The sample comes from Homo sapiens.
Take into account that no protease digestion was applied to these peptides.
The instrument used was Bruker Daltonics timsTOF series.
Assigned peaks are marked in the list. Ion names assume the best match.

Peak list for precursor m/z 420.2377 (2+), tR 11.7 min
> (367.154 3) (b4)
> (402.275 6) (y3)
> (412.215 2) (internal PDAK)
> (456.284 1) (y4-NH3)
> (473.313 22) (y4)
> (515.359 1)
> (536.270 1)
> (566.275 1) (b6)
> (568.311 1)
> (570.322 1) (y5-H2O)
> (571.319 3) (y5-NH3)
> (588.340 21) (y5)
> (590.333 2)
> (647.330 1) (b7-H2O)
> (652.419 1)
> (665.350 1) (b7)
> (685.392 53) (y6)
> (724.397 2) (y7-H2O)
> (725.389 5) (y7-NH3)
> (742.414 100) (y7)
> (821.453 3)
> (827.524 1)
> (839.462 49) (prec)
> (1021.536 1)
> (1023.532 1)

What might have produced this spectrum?
PGPDAKVR
Estimated confidence: 0.99

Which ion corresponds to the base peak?
The signal at m/z 742.414 is annotated y7: the last 7 residues (GPDAKVR), charge 1+.